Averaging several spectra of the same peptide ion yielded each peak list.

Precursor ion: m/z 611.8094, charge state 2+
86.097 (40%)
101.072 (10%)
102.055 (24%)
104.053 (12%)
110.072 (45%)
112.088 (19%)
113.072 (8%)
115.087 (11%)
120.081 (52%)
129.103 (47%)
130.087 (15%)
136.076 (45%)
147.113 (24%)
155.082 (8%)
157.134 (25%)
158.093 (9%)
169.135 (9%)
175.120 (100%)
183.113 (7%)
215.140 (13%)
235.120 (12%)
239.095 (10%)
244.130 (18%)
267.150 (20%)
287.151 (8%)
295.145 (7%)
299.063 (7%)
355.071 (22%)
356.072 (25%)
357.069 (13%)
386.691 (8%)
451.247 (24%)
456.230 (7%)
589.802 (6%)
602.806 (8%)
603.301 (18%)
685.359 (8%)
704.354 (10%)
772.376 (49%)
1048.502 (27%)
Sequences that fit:
1. FFRPHFTDR: 99%
Matched intensity: 50%
Cleavages seen: 4 of 8
Protein: Quinone-dependent D-lactate dehydrogenase (dld, P06149)
Location: 356-364
Residues whose order the peaks leave open: P4-H5, F6-D8
Annotation: {"Imm-H": 110.07, "Imm-R-NH3": 112.09, "Imm-F": 120.08, "y1-NH3": 158.09, "y1": 175.12, "int. PH": 235.12, "a2": 267.15, "b2": 295.15, "y6²⁺": 386.69, "b3": 451.25, "y7-NH3²⁺": 456.23, "precursor-H2O²⁺": 602.81, "precursor-NH3²⁺": 603.30, "b5": 685.36, "y6": 772.38, "b8": 1048.50}

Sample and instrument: The biological source of the sample is Escherichia coli. Fragmentation = HCD.